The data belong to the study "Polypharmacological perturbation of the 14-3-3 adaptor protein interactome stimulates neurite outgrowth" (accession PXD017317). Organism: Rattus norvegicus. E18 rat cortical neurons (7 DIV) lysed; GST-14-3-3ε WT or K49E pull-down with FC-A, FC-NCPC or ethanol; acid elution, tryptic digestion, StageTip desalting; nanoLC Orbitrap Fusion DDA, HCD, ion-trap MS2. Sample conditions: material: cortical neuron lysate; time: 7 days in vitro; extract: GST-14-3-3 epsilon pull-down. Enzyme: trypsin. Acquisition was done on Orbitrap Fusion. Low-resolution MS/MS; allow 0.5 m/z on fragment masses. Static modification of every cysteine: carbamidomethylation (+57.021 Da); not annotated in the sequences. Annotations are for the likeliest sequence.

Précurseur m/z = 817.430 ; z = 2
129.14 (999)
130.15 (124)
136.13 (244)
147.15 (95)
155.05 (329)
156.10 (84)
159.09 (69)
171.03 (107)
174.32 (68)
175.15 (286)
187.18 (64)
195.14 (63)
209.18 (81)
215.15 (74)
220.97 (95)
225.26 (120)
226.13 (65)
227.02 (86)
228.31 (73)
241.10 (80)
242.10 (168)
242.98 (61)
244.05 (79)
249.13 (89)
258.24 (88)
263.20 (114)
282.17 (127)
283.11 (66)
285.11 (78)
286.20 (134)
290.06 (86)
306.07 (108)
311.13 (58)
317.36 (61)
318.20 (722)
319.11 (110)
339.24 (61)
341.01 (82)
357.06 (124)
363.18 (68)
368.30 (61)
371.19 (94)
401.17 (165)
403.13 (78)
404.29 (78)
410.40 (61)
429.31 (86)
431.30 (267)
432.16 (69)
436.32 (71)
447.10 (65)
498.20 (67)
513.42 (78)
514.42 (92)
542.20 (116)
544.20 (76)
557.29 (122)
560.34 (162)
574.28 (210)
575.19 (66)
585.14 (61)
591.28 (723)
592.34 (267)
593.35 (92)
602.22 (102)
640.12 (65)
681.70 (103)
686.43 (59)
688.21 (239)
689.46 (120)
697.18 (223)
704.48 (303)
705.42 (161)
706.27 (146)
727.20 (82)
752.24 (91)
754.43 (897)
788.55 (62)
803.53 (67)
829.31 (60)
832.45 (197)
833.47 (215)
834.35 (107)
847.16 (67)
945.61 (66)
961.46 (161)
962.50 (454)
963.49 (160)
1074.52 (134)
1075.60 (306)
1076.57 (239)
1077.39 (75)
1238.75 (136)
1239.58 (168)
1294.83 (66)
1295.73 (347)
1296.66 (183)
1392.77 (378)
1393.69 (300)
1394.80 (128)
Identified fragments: 175.15: y1+; 591.28: y5+; 704.48: y6+; 833.47: y7+; 962.50: y8+; 1075.60: y9+; 1238.75: y10+; 1295.73: y11+; 1392.77: y12+; 697.18: y12++; 242.10: b2+; 339.24: b3+; 574.28: y5-NH3+; 686.43: y6-H2O+; 225.26: b2-NH3+; 368.30: a4+; 136.13: Imm-Y; 575.19: y5-NH3+ iso1; 592.34: y5+ iso1; 705.42: y6+ iso1; 834.35: y7+ iso1; 963.49: y8+ iso1; 1076.57: y9+ iso1; 1296.66: y11+ iso1; 1393.69: y12+ iso1
Sequences that fit:
1. LKPGYLEQ[Deamidated]LPGMMR - 0.75
2. other - 0.25